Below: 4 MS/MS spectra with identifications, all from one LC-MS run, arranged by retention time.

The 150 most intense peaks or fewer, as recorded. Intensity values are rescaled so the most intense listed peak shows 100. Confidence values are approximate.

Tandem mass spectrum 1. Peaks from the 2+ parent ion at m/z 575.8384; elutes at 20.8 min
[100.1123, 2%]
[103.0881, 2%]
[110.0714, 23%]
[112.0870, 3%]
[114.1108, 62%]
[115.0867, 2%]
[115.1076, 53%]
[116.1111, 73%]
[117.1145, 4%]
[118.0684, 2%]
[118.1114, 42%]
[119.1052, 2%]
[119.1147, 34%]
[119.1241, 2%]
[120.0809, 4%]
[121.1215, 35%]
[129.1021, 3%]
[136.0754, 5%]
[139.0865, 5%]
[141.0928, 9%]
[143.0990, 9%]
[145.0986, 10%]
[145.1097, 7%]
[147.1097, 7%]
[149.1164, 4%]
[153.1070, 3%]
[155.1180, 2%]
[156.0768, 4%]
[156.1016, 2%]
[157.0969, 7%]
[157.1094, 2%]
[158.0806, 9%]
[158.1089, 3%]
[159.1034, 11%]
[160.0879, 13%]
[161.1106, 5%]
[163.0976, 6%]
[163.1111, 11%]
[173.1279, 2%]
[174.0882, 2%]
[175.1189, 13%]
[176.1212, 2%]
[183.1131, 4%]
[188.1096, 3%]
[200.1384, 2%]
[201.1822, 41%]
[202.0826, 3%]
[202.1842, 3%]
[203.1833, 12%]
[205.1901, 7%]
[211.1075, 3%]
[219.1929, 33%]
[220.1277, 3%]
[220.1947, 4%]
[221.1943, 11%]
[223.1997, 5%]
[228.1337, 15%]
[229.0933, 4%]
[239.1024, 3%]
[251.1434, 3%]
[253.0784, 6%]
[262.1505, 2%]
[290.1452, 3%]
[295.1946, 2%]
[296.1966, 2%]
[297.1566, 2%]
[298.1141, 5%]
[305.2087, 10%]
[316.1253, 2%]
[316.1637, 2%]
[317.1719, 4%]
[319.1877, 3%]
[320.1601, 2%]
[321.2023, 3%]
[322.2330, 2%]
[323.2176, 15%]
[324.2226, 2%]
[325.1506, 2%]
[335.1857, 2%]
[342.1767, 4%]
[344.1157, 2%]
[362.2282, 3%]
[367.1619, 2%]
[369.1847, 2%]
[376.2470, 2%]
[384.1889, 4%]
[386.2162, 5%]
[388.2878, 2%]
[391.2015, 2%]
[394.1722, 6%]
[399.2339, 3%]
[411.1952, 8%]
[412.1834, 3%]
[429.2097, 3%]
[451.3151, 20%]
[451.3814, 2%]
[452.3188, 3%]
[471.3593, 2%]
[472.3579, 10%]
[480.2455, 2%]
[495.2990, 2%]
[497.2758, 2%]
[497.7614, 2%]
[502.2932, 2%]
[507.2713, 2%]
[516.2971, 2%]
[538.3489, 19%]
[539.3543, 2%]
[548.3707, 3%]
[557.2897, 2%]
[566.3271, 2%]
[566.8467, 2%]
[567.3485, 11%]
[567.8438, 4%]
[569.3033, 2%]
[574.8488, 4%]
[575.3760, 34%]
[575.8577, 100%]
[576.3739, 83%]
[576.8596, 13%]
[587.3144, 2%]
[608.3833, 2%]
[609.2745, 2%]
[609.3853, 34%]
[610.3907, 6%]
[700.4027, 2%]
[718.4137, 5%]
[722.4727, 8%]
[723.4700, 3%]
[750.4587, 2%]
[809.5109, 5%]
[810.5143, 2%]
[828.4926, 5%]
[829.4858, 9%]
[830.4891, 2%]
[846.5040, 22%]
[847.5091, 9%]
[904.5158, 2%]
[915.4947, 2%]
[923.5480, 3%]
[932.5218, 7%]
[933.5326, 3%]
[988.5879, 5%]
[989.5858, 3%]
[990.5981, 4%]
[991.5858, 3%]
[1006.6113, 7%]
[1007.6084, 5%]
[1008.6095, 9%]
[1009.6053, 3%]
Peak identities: 114.1108 is reporter; 115.1076 is reporter; 116.1111 is reporter; 117.1145 is reporter; 118.1114 is reporter; 119.1052 is reporter; 119.1147 is reporter; 121.1215 is reporter; 200.1384 is a2; 211.1075 is b2-NH3; 228.1337 is b2; 325.1506 is b3-NH3; 342.1767 is b3; 411.1952 is b4-H2O; 412.1834 is b4-NH3; 429.2097 is b4; 451.3151 is y1; 452.3188 is y1 isotope; 538.3489 is y2; 539.3543 is y2 isotope; 609.3853 is y3; 610.3907 is y3 isotope; 722.4727 is y4; 723.4700 is y4 isotope; 809.5109 is y5; 810.5143 is y5 isotope; 923.5480 is y6
Proposed peptide: LNNSIASK(itraq8) (confidence 0.99)

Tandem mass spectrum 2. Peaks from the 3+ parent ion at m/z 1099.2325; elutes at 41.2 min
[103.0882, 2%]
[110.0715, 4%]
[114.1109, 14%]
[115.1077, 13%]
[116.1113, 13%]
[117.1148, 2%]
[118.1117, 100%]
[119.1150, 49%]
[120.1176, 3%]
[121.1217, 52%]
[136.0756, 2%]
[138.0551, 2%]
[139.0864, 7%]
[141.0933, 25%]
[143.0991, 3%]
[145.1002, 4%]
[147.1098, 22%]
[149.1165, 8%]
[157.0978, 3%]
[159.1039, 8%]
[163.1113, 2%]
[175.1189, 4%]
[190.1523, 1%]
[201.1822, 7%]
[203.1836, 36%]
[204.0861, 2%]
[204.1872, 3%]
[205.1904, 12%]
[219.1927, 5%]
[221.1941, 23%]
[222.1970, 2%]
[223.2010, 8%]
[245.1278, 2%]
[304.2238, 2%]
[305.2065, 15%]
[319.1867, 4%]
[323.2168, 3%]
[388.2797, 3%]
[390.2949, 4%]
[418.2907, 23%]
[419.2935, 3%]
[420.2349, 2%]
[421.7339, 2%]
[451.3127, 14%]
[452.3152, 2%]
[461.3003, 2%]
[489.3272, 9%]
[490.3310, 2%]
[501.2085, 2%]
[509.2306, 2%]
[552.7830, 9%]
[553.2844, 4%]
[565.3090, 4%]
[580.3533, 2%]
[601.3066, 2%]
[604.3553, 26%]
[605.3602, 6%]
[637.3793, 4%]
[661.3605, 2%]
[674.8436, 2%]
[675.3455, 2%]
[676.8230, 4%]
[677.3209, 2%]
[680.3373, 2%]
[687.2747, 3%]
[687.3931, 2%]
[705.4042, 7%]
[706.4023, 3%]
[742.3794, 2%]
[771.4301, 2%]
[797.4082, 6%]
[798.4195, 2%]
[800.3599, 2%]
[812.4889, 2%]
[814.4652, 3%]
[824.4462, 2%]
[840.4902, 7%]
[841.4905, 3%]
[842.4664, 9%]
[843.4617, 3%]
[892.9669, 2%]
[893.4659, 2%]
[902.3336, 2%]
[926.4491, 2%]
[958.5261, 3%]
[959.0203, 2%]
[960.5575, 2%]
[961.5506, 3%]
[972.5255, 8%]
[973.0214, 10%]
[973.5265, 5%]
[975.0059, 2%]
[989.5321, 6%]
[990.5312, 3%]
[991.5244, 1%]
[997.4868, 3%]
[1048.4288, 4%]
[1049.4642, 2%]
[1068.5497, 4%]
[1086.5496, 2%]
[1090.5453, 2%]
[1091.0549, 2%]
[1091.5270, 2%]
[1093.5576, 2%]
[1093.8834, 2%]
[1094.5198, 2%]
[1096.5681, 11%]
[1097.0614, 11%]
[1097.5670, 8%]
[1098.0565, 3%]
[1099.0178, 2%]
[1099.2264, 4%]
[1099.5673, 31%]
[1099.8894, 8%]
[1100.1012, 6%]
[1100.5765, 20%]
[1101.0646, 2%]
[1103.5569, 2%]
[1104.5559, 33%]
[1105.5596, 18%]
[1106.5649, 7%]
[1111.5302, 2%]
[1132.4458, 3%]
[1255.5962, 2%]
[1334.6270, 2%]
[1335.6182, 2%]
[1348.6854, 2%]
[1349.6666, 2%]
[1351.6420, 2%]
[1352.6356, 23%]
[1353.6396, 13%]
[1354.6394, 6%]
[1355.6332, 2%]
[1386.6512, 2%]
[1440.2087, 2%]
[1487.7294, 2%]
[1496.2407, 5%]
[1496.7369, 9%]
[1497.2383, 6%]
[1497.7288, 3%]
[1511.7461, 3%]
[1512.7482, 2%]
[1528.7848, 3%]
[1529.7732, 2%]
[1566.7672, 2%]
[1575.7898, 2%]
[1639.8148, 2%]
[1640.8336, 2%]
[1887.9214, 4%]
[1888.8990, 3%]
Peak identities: 110.0715 is immonium H; 114.1109 is reporter; 115.1077 is reporter; 116.1113 is reporter; 117.1148 is reporter; 118.1117 is reporter; 119.1150 is reporter; 120.1176 is reporter; 121.1217 is reporter; 136.0756 is immonium Y; 245.1278 is internal PF; 319.1867 is y3++; 390.2949 is a1; 418.2907 is b1; 419.2935 is b1 isotope; 421.7339 is b5++; 451.3127 is y1; 452.3152 is y1 isotope; 489.3272 is b2; 490.3310 is b2 isotope; 501.2085 is internal DTHF; 552.7830 is b7++; 553.2844 is b7++ isotope; 580.3533 is y2; 601.3066 is b8++; 604.3553 is b3; 605.3602 is b3 isotope; 637.3793 is y3; 674.8436 is b9++; 675.3455 is b9++ isotope; 676.8230 is y10++; 677.3209 is y10++ isotope; 687.3931 is b4-H2O; 705.4042 is b4; 706.4023 is b4 isotope; 797.4082 is y4; 814.4652 is a5; 824.4462 is b5-H2O; 840.4902 is internal PFYK(itraq8); 841.4905 is internal PFYK(itraq8) isotope; 842.4664 is b5; 892.9669 is y11++; 893.4659 is y11++ isotope; 926.4491 is y5; 972.5255 is b11++; 973.0214 is b11++ isotope; 973.5265 is b11++ 2nd isotope; 989.5321 is b6; 990.5312 is b6 isotope; 997.4868 is y6; 1086.5496 is b7-H2O; 1093.5576 is parent-NH3+++; 1093.8834 is parent-NH3+++ isotope; 1094.5198 is y7-NH3; 1096.5681 is y14++; 1097.0614 is y14++ isotope; 1097.5670 is y14++ 2nd isotope; 1099.2264 is parent+++; 1104.5559 is b7; 1105.5596 is b7 isotope; 1106.5649 is b7 2nd isotope; 1111.5302 is y7; 1255.5962 is y9; 1334.6270 is y10-H2O; 1335.6182 is y10-NH3; 1348.6854 is b9; 1349.6666 is b19-H2O++; 1352.6356 is y10; 1353.6396 is y10 isotope; 1354.6394 is y10 2nd isotope; 1355.6332 is y10 3rd isotope; 1511.7461 is b10; 1512.7482 is b10 isotope
Proposed peptide: (itraq8)-LADTHFDPFYK(itraq8)PGSNAEC(cam)GEK(itraq8) (confidence 0.99)

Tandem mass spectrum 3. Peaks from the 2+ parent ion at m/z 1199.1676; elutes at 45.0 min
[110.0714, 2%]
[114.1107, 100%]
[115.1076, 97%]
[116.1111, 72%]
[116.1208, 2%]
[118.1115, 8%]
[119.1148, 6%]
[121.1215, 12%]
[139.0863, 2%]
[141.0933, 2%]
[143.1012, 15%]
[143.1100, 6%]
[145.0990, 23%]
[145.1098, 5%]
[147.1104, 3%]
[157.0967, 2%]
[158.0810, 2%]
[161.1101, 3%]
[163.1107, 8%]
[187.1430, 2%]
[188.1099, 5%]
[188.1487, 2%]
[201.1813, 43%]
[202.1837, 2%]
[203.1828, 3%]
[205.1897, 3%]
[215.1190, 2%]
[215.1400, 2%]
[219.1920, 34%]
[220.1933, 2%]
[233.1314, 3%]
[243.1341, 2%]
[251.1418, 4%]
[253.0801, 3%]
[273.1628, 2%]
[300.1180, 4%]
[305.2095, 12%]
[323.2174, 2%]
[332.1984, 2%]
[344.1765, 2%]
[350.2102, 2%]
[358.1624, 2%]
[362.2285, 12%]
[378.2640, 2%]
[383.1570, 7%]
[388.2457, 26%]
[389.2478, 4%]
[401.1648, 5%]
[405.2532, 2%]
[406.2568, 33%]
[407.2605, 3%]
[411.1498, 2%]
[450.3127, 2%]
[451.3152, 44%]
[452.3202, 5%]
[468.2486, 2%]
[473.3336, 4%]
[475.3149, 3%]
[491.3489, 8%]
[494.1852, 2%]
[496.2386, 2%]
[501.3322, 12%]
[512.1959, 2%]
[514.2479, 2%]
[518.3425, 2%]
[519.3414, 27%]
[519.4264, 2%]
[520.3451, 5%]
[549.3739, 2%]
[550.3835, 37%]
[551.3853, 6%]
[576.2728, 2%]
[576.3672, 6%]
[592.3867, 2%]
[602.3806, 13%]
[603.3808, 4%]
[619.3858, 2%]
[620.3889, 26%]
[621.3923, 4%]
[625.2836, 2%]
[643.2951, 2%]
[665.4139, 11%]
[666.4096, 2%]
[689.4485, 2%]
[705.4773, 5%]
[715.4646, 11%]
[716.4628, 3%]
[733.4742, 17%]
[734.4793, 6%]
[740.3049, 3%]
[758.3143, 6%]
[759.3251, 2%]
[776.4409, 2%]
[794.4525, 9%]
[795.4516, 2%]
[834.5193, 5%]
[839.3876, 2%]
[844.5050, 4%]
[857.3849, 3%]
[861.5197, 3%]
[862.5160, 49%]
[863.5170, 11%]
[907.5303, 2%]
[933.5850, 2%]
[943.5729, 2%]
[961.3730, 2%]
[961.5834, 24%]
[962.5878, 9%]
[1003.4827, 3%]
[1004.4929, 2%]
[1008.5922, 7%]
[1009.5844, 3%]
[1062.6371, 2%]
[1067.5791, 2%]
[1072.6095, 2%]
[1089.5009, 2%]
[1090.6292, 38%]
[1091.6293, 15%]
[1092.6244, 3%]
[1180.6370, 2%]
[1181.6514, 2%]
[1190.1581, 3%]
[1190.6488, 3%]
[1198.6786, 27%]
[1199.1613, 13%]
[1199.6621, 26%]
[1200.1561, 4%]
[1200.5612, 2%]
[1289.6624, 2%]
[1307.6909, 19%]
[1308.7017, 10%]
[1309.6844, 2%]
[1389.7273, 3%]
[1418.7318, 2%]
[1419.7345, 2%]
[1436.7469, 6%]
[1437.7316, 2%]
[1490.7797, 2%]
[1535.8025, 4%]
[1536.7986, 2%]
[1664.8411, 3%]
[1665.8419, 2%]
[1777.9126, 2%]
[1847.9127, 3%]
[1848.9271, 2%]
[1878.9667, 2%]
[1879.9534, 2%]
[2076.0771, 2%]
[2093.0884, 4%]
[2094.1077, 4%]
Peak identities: 114.1107 is reporter; 115.1076 is reporter; 116.1111 is reporter; 116.1208 is reporter; 118.1115 is reporter; 119.1148 is reporter; 121.1215 is reporter; 187.1430 is internal IT-CO; 215.1400 is internal IT; 243.1341 is internal LE; 300.1180 is internal PSD; 305.2095 is cleaved tag; 378.2640 is a1; 401.1648 is internal PSDT; 406.2568 is b1; 407.2605 is b1 isotope; 451.3152 is y1; 452.3202 is y1 isotope; 491.3489 is a2; 501.3322 is b2-H2O; 514.2479 is internal PSDTI; 519.3414 is b2; 520.3451 is b2 isotope; 550.3835 is y2; 551.3853 is y2 isotope; 592.3867 is a3; 602.3806 is b3-H2O; 603.3808 is b3-H2O isotope; 620.3889 is b3; 621.3923 is b3 isotope; 665.4139 is y3; 705.4773 is a4; 715.4646 is b4-H2O; 716.4628 is b4-H2O isotope; 733.4742 is b4; 734.4793 is b4 isotope; 776.4409 is y4-H2O; 794.4525 is y4; 795.4516 is y4 isotope; 834.5193 is a5; 844.5050 is b5-H2O; 862.5160 is b5; 863.5170 is b5 isotope; 907.5303 is y5; 933.5850 is a6; 943.5729 is b6-H2O; 961.5834 is b6; 962.5878 is b6 isotope; 1008.5922 is y6; 1072.6095 is b7-H2O; 1090.6292 is b7; 1091.6293 is b7 isotope; 1092.6244 is b7 2nd isotope; 1190.1581 is parent-H2O++; 1199.1613 is parent++; 1199.6621 is parent++ isotope; 1200.1561 is parent++ 2nd isotope; 1289.6624 is y9-H2O; 1307.6909 is y9; 1308.7017 is y9 isotope; 1389.7273 is b10; 1418.7318 is y10-H2O; 1419.7345 is y10-H2O isotope; 1436.7469 is y10; 1490.7797 is b11; 1535.8025 is y11; 1536.7986 is y11 isotope; 1664.8411 is y12; 1665.8419 is y12 isotope; 1777.9126 is y13; 1847.9127 is b14; 1848.9271 is b14 isotope; 1878.9667 is y14
Proposed peptide: (itraq8)-TITLEVEPSDTIEN(deam)VK(itraq8) (confidence 0.99)

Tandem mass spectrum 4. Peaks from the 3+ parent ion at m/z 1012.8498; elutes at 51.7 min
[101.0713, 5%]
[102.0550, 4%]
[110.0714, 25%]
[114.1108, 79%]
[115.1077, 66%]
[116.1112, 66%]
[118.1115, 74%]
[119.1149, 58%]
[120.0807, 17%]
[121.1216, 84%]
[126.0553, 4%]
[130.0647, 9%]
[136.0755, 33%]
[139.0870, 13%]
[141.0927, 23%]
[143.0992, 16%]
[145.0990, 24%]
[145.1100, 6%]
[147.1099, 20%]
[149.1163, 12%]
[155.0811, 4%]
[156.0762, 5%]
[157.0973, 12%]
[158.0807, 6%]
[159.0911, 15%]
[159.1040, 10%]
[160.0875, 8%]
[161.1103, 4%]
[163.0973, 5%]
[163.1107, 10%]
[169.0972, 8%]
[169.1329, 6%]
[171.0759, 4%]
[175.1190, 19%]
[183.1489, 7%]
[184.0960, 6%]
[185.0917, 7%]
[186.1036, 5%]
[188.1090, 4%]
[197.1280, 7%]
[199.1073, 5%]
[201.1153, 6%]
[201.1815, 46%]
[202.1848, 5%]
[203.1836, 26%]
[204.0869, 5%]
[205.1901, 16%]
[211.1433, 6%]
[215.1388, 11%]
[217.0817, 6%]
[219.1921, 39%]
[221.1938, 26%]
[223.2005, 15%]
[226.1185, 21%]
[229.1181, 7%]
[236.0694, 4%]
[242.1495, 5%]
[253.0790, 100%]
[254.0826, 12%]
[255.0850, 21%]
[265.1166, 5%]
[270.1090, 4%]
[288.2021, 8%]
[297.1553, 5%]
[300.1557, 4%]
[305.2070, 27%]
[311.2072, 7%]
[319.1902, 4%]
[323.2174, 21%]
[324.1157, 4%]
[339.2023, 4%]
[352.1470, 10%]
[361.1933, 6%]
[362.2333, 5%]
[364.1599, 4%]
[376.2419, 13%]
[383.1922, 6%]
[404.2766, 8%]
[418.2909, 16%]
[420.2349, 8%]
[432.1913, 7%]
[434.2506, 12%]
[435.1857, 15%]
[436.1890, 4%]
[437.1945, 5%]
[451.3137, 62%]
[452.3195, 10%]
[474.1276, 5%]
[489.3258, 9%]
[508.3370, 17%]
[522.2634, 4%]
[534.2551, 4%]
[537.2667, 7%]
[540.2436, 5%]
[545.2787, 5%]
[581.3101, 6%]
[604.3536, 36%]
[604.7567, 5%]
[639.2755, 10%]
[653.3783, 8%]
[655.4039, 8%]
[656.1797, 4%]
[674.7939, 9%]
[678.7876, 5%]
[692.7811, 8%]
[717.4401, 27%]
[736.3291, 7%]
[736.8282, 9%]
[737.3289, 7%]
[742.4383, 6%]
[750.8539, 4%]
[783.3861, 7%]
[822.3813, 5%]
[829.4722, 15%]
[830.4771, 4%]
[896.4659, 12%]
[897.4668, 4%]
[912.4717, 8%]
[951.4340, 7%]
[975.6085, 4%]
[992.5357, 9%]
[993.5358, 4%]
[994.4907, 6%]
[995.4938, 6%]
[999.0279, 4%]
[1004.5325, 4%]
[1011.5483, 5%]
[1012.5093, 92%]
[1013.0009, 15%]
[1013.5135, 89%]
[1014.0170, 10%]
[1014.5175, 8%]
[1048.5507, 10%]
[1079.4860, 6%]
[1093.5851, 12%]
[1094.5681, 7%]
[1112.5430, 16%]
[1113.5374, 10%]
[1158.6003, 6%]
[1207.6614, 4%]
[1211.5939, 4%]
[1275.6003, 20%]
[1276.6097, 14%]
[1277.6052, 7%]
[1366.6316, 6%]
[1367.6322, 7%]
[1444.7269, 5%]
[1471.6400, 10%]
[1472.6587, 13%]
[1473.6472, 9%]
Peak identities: 102.0550 is immonium E; 114.1108 is reporter; 115.1077 is reporter; 116.1112 is reporter; 118.1115 is reporter; 119.1149 is reporter; 121.1216 is reporter; 136.0755 is immonium Y; 451.3137 is y1; 452.3195 is y1 isotope; 508.3370 is y2; 655.4039 is y3; 742.4383 is y4; 783.3861 is b4; 829.4722 is y5; 830.4771 is y5 isotope; 896.4659 is b5; 897.4668 is b5 isotope; 992.5357 is y6; 993.5358 is y6 isotope; 1012.5093 is parent+++; 1048.5507 is b7-CH4SO; 1093.5851 is y7; 1112.5430 is b7; 1113.5374 is b7 isotope; 1275.6003 is b8; 1276.6097 is b8 isotope; 1277.6052 is b8 2nd isotope
Proposed peptide: (itraq8)-M(ox)ETTITDYPAGLSEITYSSFGK(itraq8) isolated at M+1 (confidence 0.99)

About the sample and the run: This one is from Penaeus vannamei. Sample details: material: hepatopancreas; treatment: white spot syndrome virus infection; time: 12 h post infection. Cleavage enzyme: trypsin. The mass spectrometer used for acquisition was Q Exactive HF.